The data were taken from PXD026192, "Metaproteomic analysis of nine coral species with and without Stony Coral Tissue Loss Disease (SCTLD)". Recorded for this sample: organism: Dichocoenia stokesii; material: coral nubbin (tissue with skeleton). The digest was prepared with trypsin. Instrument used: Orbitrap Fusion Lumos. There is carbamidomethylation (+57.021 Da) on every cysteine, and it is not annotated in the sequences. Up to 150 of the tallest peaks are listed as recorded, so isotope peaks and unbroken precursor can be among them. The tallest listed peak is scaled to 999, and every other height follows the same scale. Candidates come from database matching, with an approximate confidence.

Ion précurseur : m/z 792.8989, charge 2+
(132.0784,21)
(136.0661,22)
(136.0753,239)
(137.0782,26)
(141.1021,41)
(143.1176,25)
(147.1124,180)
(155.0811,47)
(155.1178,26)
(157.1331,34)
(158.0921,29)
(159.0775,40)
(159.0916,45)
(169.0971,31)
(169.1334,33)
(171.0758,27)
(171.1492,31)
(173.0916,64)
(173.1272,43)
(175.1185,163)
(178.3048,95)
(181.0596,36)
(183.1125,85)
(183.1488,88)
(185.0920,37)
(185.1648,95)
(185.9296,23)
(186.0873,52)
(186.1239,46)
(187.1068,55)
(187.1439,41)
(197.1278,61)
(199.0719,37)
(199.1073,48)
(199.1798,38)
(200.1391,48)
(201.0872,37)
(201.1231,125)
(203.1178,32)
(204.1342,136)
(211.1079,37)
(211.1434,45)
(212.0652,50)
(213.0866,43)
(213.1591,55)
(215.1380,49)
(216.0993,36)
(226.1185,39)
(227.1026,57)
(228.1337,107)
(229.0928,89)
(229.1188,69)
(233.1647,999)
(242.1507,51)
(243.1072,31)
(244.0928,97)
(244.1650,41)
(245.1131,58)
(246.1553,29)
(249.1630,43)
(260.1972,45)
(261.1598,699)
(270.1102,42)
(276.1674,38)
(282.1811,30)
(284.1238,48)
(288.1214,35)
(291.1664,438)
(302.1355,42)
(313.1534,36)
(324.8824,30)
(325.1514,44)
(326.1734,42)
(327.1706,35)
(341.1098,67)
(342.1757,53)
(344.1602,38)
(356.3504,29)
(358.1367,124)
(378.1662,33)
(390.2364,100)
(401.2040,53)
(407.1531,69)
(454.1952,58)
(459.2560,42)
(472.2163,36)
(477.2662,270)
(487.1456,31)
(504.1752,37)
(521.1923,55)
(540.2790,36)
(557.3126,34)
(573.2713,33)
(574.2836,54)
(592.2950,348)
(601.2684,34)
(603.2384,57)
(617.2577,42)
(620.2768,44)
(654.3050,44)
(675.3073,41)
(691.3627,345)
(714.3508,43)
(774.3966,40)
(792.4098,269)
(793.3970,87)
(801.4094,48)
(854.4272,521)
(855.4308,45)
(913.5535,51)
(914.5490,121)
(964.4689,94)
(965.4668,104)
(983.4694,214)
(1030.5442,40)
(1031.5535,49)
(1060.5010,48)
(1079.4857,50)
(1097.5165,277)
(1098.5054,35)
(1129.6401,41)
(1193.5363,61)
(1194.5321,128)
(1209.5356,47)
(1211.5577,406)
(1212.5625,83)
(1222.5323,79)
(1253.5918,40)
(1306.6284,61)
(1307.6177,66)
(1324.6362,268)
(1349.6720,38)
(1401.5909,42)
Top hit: LFINNEYVDSVSGK, 0.99
Calculated monoisotopic mass: 1583.7831 Da
Mass error: +0.1 ppm
Bonds covered: 12 of 13
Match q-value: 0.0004
Measured neutral mass: 1583.783 Da
Peak annotations:
m/z 147.1124: y1
m/z 204.1342: y2
m/z 291.1664: y3
m/z 390.2364: y4
m/z 477.2662: y5
m/z 592.2950: y6
m/z 691.3627: y7
m/z 854.4272: y8
m/z 983.4694: y9
m/z 1097.5165: y10
m/z 1211.5577: y11
m/z 1324.6362: y12
m/z 261.1598: b2
m/z 186.1239: y2-H2O
m/z 187.1068: y2-NH3
m/z 459.2560: y5-H2O
m/z 574.2836: y6-H2O
m/z 965.4668: y9-H2O
m/z 1193.5363: y11-H2O
m/z 1194.5321: y11-NH3
m/z 1306.6284: y12-H2O
m/z 1307.6177: y12-NH3
m/z 654.3050: y12-NH3++
m/z 714.3508: b6-NH3
m/z 233.1647: a2
m/z 200.1391: internal-IN-CO
m/z 216.0993: internal-NE-CO
m/z 228.1337: internal-IN
m/z 229.0928: internal-NN
m/z 244.0928: internal-NE
m/z 284.1238: internal-VDS-H2O
m/z 302.1355: internal-VDS
m/z 342.1757: internal-INN
m/z 358.1367: internal-NNE
m/z 378.1662: internal-YVD
m/z 401.2040: internal-VDSV
m/z 407.1531: internal-NEY
m/z 136.0753: imm Y
m/z 137.0782: imm Y isotope
m/z 855.4308: y8 isotope
m/z 1212.5625: y11 isotope